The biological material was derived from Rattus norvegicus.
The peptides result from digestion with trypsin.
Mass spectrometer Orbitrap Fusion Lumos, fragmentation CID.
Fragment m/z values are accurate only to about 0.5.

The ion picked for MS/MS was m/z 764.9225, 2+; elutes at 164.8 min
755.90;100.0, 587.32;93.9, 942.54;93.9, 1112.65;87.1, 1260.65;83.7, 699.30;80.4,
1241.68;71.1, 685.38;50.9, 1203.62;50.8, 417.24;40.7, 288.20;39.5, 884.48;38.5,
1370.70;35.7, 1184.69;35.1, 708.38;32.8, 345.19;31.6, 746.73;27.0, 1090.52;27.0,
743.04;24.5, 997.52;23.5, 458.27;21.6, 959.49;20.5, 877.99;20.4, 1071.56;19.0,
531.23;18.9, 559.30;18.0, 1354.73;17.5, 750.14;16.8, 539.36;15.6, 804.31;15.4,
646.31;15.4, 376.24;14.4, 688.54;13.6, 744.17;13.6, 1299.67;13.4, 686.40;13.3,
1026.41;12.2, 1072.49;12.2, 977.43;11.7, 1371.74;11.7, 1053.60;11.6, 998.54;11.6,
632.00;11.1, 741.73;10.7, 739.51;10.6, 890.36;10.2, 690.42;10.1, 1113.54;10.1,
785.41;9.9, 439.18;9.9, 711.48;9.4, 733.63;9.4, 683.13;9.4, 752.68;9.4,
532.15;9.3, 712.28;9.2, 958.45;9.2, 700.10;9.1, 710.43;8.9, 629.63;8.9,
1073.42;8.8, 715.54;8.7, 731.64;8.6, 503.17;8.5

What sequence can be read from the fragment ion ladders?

Converting the precursor at m/z 764.9225 (2+) to neutral mass gives 1527.830 Da.

y series (read from the C-terminus; start 19.018, water plus a proton):
y2 288.20: +269.18 = maybe L/I + R; order not shown
y3 417.24: +129.04 = E
y? 942.54: +525.30 = residues not identified by this step
y? 1071.56: +129.02 = E
y? 1184.69: +113.13 = L/I
Final y -> MH+: 344.15 = D with the terminal +229.16

For the b series, read from the N-terminus and start from a proton (1.007):
b1 345.19: +344.18 = D with the terminal +229.16
b2 458.27: +113.08 = L/I
b3 587.32: +129.05 = E
b5 785.41: +198.09 = maybe P + T, or V + V; order not shown
b6 884.48: +99.07 = V
b7 997.52: +113.04 = L/I
b8 1112.65: +115.13 = D
b9 1241.68: +129.03 = E
b10 1354.73: +113.05 = L/I
Taking water and the last b ion from MH+ leaves 156.10 = R

Sequence with mass gaps: [TMT6plex]-DLE<198.09>VLDELR. Leu and Ile weigh the same, so both are written L.

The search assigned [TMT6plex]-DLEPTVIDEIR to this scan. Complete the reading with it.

Gap 198.09 -> PT (198.100)
Whole peptide: calculated 1527.835 Da, measured 1527.830.

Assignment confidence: secure, 99%
Peak assignments: 288.20: y2, 345.19: b1, 417.24: y3, 458.27: b2, 559.30: a3, 587.32: b3, 755.90: prec-H2O++, 785.41: b5, 884.48: b6, 942.54: y8, 997.52: b7, 998.54: b7 iso1, 1053.60: y9-H2O, 1071.56: y9, 1072.49: y9 iso1, 1112.65: b8, 1113.54: b8 iso1, 1184.69: y10, 1241.68: b9, 1354.73: b10